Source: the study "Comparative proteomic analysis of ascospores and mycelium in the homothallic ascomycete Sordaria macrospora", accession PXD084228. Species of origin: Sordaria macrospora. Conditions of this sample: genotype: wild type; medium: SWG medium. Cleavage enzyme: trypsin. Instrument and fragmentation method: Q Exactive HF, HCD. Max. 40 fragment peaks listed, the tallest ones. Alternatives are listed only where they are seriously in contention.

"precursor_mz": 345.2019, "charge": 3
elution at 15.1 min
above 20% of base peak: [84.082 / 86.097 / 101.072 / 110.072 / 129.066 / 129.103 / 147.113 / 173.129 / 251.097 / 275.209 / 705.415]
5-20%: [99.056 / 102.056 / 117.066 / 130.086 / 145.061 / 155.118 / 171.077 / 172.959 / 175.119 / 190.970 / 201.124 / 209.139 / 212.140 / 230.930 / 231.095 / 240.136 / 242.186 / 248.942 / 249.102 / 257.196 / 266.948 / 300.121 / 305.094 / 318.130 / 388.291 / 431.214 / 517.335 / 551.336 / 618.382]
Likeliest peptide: AGSLSTEIKK, probability 0.99
Modified residues: none; Molecular formula: C44H80N12O16; Cleavages seen: 7 of 9; Protein match: CENP-V/GFA domain-containing protein (SMACR_06573, A0A8S8ZSD7); Precursor neutral mass: 1032.584 Da; Order not shown by the fragments: A1-G2, S3-L4
Annotation:
y1	147.113
y2	275.209
y3	388.291
y4	517.335
y5	618.382
y6	705.415
b2	129.066
y1-H2O	129.103
y1-NH3	130.086
y2-H2O	257.196
a2	101.072
internal STE-H2O	300.121
internal STE	318.130
internal LSTE	431.214
Imm-K-NH3	84.082
Imm-L/I	86.097
Imm-E	102.056